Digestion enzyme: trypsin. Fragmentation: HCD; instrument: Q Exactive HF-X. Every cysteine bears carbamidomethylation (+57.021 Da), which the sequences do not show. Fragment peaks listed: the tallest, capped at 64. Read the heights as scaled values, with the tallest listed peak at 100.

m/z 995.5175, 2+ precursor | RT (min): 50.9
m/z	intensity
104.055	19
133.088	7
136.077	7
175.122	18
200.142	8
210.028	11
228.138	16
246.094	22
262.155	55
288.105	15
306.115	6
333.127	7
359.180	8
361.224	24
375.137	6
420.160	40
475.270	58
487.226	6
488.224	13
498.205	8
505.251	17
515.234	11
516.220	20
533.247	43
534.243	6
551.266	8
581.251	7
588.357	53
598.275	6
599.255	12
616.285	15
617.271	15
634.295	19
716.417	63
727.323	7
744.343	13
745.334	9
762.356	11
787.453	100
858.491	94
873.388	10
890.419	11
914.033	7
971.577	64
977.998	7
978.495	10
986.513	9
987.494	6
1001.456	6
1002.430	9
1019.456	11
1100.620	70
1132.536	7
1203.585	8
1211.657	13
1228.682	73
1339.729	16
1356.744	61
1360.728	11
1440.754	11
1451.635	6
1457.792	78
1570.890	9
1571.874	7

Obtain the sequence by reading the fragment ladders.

Neutral precursor mass: 1989.020 Da, from m/z 995.5175 at charge 2+.

y ions: C-terminus first, starting mass water plus a proton (19.018):
y1 175.122: +156.104 = R
y2 262.155: +87.033 = S
y3 361.224: +99.069 = V
y4 475.270: +114.046 = N
y5 588.357: +113.087 = L/I
y6 716.417: +128.060 = Q
y7 787.453: +71.036 = A
y8 858.491: +71.038 = A
y9 971.577: +113.086 = L/I
y10 1100.620: +129.043 = E
y11 1228.682: +128.062 = Q
y12 1356.744: +128.062 = Q
y13 1457.792: +101.048 = T
y14 1570.890: +113.098 = L/I
Last y ion to whole peptide (MH+): 419.14 = an open gap

In the b series, reading runs from the N-terminus and begins at a proton (1.007):
b? 306.115: +305.108 = an open gap
b? 420.160: +114.045 = N
b? 533.247: +113.087 = L/I
b? 634.295: +101.048 = T
b? 762.356: +128.061 = Q
b? 890.419: +128.063 = Q
b? 1019.456: +129.037 = E
b? 1132.536: +113.080 = L/I
b? 1203.585: +71.049 = A

What the steps support is [305.108]NLTQQELAAQLNVSR; they leave the rest open. L stands for leucine or isoleucine, which have the same mass.

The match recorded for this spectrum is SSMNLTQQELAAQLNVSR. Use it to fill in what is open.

Gap 305.108 -> SSM (305.105)
Peptide mass: 1988.995 Da (calculated).

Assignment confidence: 0.99
Fragment annotation: 104.055 imm M, 175.122 y1+, 200.142 int(NL-CO), 228.138 int(NL), 246.094 int(MN), 262.155 y2+, 288.105 b3-H2O+, 306.115 b3+, 333.127 int(SMN), 359.180 int(MNL), 361.224 y3+, 420.160 b4+, 475.270 y4+, 505.251 a5+, 515.234 b5-H2O+, 516.220 b5-NH3+, 533.247 b5+, 588.357 y5+, 616.285 b6-H2O+, 617.271 b6-NH3+, 634.295 b6+, 716.417 y6+, 744.343 b7-H2O+, 745.334 b7-NH3+, 762.356 b7+, 787.453 y7+, 858.491 y8+, 873.388 b8-NH3+, 890.419 b8+, 971.577 y9+, 986.513 prec-H2O++, 1001.456 b9-H2O+, 1002.430 b9-NH3+, 1019.456 b9+, 1100.620 y10+, 1132.536 b10+, 1203.585 b11+, 1211.657 y11-NH3+, 1228.682 y11+, 1356.744 y12+, 1440.754 y13-NH3+, 1457.792 y13+, 1570.890 y14+